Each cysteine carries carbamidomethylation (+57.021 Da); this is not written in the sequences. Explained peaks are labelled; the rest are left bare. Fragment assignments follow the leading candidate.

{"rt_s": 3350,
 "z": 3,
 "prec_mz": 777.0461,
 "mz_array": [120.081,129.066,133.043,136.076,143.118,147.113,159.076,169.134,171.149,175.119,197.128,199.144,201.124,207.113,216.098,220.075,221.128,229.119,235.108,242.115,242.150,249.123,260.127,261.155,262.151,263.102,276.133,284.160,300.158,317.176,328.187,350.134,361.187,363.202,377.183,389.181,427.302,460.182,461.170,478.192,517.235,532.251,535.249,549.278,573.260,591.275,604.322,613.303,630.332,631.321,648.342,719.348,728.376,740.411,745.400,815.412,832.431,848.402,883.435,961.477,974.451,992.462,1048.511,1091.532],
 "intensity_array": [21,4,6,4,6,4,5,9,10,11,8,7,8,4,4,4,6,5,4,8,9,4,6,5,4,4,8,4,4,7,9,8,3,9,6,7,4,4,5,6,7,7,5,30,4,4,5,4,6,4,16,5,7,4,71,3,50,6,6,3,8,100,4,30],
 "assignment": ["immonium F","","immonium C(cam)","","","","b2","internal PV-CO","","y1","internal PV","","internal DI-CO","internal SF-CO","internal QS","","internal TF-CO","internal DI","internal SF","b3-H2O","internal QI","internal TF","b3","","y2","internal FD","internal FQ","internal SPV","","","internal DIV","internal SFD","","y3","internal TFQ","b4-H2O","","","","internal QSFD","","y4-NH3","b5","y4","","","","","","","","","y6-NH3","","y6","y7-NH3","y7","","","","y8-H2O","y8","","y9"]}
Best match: SATFQIQSFDIVCSPVWTSR (near certain)
Formula: C104H157N27O32S
Monoisotopic mass: 2328.1209 Da
Share of listed intensity explained: 77%
Bonds covered: 11 of 19
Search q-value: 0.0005

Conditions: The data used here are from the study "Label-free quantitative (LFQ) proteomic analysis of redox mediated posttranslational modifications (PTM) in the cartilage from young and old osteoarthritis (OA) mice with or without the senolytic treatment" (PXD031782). The sample was obtained from Mus musculus. Cartilage digested with hyaluronidase and collagenase, sequential 1 M NaCl then guanidine HCl extraction, SDS-PAGE and trypsin digestion; label-free LC-MS/MS on Q Exactive HF with open search for oxidative PTMs. The sample: strain: C57BL/6; material: knee joint cartilage; health: osteoarthritis (anterior cruciate ligament transection). The protease used was trypsin. These spectra were measured on Q Exactive HF.